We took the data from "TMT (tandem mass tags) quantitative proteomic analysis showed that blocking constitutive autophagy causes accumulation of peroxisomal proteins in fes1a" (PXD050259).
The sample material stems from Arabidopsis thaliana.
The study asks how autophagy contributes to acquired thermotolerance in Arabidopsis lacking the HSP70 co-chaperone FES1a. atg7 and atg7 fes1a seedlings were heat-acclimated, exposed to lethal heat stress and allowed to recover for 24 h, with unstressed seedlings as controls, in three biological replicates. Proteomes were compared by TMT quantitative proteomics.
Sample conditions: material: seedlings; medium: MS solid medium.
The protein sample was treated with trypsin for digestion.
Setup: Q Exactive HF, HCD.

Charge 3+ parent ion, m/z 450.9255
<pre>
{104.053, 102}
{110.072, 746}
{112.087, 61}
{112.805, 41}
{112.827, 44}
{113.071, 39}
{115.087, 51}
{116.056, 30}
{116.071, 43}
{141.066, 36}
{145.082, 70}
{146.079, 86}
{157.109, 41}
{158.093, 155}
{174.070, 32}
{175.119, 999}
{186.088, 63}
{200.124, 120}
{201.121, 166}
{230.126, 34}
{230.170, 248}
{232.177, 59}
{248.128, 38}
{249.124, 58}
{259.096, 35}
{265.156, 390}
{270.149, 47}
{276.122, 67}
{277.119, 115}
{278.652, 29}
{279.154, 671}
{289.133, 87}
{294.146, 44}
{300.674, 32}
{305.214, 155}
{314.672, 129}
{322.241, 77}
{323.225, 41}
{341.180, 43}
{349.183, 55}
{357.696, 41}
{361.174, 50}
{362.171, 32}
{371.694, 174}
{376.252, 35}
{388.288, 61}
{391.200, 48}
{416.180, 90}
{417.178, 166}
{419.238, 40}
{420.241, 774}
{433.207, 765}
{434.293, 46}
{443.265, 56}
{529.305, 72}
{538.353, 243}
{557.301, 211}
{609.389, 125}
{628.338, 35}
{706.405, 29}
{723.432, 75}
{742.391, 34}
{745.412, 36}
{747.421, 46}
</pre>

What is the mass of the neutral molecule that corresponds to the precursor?
1349.755 Da = 3 × (m/z − 1.00728).

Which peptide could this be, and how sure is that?
(tmtpro)-DHANASK(tmtpro) (0.98)

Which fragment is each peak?
y2 +SK(tmtpro) = 538.353 | y3 +A = 609.389 | y4 +N = 723.432 | b1 +(tmtpro)-D = 420.241 | b2 +H = 557.301 | b2²⁺ = 279.154 | b3 +A = 628.338 | b3²⁺ = 314.672 | b4²⁺ +N = 371.694 | y1-NH3 = 434.293 | y4-NH3 = 706.405 | b2-H2O²⁺ = 270.149 | a2 = 529.305 | imm H = 110.072 | tag ion = 305.214

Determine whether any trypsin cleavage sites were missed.
Count: 0.

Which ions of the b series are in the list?
b1, b2, b3 and b4.

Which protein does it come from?
Nudix hydrolase 3 (NUDT3, Q8L831), residues 255 to 261; the same sequence is also encoded elsewhere (other genes: 2).